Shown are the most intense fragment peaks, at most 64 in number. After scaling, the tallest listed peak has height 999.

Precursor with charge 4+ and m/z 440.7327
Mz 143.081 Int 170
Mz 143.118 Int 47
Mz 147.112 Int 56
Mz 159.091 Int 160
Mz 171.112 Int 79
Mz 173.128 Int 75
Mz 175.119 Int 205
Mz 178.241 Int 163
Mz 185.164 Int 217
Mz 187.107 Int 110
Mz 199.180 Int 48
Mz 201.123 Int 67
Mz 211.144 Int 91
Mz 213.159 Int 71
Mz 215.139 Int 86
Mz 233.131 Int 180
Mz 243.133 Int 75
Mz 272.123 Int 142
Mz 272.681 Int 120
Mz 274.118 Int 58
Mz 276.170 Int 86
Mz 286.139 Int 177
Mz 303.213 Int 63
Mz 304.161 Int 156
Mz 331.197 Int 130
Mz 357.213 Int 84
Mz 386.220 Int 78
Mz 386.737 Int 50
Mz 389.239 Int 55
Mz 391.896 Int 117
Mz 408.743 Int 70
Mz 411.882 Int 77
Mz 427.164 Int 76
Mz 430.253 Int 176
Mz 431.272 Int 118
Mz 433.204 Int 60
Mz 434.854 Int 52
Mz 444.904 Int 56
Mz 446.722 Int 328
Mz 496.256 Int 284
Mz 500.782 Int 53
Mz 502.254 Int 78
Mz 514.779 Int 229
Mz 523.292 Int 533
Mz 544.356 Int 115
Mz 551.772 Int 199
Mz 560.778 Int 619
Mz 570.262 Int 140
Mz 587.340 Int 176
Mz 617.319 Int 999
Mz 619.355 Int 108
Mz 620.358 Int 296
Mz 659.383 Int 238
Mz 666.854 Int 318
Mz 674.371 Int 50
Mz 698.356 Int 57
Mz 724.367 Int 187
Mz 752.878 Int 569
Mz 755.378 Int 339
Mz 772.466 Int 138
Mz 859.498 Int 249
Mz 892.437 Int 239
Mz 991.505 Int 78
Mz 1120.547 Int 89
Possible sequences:
  [+43.0058]-VLGDVIEVHGKHEER: 75%
Assignments:
  143.08 b1
  143.12 LG-CO internal
  171.11 LG internal
  175.12 y1
  185.16 VI-CO internal
  213.16 VI internal
  215.14 IE-CO internal
  243.13 IE internal
  272.12 GDV internal
  286.14 LGD internal
  304.16 y2
  411.88 y10³⁺
  433.20 y3
  444.90 y11³⁺
  446.72 y7²⁺
  496.26 y8²⁺
  502.25 y13³⁺
  551.77 y9-H2O²⁺
  560.78 y9²⁺
  570.26 y4
  617.32 y10²⁺
  666.85 y11²⁺
  698.36 y5
  724.37 y12²⁺
  752.88 y13²⁺
  755.38 y6
  892.44 y7
  991.51 y8
  1120.55 y9

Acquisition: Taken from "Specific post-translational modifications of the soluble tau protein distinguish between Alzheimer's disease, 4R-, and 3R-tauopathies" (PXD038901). Sample origin: Homo sapiens. Conditions of this sample: material: post mortem brain cortex. Peptides were generated by digestion with trypsin. For these measurements the instrument was Orbitrap Fusion Lumos and fragmentation was done by HCD.